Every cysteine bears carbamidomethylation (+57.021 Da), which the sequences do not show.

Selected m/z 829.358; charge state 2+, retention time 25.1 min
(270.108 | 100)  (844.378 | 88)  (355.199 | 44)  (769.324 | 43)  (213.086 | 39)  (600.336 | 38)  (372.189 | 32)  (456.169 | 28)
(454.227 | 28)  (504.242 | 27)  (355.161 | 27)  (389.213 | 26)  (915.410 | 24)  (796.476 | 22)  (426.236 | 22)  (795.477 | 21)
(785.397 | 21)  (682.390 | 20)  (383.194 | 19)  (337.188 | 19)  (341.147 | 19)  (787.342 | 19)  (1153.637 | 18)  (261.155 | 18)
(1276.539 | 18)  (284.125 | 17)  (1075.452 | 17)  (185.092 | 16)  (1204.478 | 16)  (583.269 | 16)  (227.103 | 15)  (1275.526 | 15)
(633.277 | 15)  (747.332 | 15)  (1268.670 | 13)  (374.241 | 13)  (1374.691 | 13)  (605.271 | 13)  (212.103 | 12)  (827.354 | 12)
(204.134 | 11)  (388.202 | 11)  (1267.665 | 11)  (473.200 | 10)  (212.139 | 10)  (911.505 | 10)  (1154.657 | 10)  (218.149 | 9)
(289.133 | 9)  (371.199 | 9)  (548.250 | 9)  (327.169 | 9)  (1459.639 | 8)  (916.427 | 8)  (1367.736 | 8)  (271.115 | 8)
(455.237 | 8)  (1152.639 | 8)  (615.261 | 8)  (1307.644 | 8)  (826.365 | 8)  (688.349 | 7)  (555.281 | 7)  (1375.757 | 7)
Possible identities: {"PDGLAECAPNEDQGGK": "secure"}
Chemical formula: C66H104N20O28S | Monoisotopic mass: 1656.7050 Da | Protein: Disintegrin and metalloproteinase domain-containing protein 17 (ADAM17, P78536) | Termini: one end was not made by the enzyme
Labelled peaks: {"204.134": "y(2)", "261.155": "y(3)", "389.213": "y(4)", "504.242": "y(5)", "633.277": "y(6)", "747.332": "y(7)", "844.378": "y(8)", "915.410": "y(9)", "1075.452": "y(10)", "1204.478": "y(11)", "1275.526": "y(12)", "213.086": "b(2)", "270.108": "b(3)", "383.194": "b(4)", "454.227": "b(5)", "583.269": "b(6)", "372.189": "y(4)-NH3", "615.261": "y(6)-H2O", "826.365": "y(8)-H2O", "827.354": "y(8)-NH3", "185.092": "a(2)", "355.199": "a(4)", "426.236": "a(5)", "212.103": "internal PN", "341.147": "internal PNE", "456.169": "internal PNED", "1276.539": "y(12) iso1"}

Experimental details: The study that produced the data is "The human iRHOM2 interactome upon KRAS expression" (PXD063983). Organism(s): Homo sapiens. Experimental condition: material: cells (anti-HA immunoprecipitate); genotype: HA-iRhom2 wild type; treatment: GFP control; medium: DMEM high glucose with 10% FBS; extract: anti-HA pull-down, on-bead tryptic digest. The sample was digested using trypsin. These are HCD spectra acquired on Q Exactive.